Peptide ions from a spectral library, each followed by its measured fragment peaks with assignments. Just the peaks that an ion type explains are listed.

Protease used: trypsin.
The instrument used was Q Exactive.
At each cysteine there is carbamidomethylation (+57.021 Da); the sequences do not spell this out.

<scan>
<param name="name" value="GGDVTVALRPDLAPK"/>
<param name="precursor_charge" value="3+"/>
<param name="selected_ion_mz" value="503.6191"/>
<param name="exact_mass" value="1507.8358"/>
<mass>115.051 129.103 130.087 143.118 147.113 171.113 173.129 187.108 201.124 215.104 226.156 227.140 230.078 244.166 301.152 315.203 329.148 428.290 455.279 490.799 540.334 590.858 640.391 697.908 909.552 980.588</mass>
<intensity>29 28 5 8 17 11 20 28 13 6 18 5 64 92 25 9 5 17 5 29 32 100 23 12 13 12</intensity>
<assignment>"b2" "y1-H2O" "y1-NH3" "int VA-CO" "y1" "int VA" "int VT-CO" "int DV-CO" "int VT" "int DV" "y2-H2O" "y2-NH3" "b3" "y2" "a4" "y3" "b4" "y4" "y8++" "y9++" "y10++" "y11++" "y12++" "y13++" "y8" "y9"</assignment>
</scan>
Probability: 99%